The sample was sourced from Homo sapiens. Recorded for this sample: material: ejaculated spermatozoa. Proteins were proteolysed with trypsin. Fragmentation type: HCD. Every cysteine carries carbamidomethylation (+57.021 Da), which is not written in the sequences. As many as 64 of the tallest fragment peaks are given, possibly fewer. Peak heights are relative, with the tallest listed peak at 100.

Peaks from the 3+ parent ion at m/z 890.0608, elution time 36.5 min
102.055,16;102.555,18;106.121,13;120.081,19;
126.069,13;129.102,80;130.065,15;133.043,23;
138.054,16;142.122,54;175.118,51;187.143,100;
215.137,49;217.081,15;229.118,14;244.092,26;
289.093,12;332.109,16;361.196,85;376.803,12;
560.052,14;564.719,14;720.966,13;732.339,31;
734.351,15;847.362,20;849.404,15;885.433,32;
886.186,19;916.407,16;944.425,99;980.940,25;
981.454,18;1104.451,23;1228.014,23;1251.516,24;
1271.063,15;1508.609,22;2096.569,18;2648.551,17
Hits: {"ITDDMDQVELKEFCPN[Deamidated]EQNWR": "fair, 80%", "ITDDMDQVELKEFCPNEQN[Deamidated]WR": "speculative, 10%"}
Too few site-determining ions to place the modification firmly.
Observed mass: 2667.161 Da
Ion assignments for the first candidate: y1 (175.118); y2 (361.196); y5 (732.339); y6 (847.362); y7 (944.425); y8 (1104.451); y9 (1251.516); b2 (215.137); y15-NH3^2+ (980.940); a2 (187.143); internal-TD (217.081); internal-VE (229.118); internal-DQ (244.092); internal-TDD (332.109); Imm-E (102.055); Imm-F (120.081); Imm-C(cam) (133.043)